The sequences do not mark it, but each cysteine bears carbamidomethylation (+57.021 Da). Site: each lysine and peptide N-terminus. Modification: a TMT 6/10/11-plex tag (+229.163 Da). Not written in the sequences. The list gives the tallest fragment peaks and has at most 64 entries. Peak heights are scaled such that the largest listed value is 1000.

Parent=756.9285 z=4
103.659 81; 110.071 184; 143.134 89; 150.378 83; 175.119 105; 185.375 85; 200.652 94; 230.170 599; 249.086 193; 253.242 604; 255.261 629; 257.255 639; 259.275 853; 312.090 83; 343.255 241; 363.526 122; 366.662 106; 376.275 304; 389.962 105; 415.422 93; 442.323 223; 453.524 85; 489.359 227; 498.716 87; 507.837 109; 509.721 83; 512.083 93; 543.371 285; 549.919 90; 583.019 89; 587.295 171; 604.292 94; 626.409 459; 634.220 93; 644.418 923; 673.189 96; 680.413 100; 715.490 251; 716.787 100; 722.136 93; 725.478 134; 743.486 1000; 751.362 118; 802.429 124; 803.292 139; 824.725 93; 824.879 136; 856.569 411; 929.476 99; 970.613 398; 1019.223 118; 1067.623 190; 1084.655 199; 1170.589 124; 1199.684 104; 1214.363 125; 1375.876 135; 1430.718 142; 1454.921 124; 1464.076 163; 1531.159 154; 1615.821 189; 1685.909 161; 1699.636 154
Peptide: IVTTVLNNPANCAEWKEHIK (secure)
Elemental formula: C127[13C]12H225N32[15N]3O37S
Theoretical neutral mass: 3023.6835 Da
Error: +0.5 ppm
Matched intensity: 41%
Backbone bonds with an ion: 10 of 19
Protein's organism: Mytilus galloprovincialis
Measured neutral mass: 3023.685 Da
Residues the ladder does not order: P9-H18
Fragment matches:
110.071	immonium H
230.170	intact tag
343.255	b1
376.275	y1
442.323	b2
489.359	y2
543.371	b3
644.418	b4
715.490	a5
725.478	b5-H2O
743.486	b5
802.429	internal EWKE
856.569	b6
970.613	b7
1067.623	b8-NH3
1084.655	b8

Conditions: The sample originates from Mytilus galloprovincialis. Recorded for this sample: run type: fraction series; material: gills; mixed conditions: control, solvent control (acetone) and TDCPP 10 µg/L at 7 and 28 days; extract: high pH reversed-phase peptide fraction; fraction: fraction 7. For digestion, trypsin was used. Data acquired on LTQ Orbitrap Elite.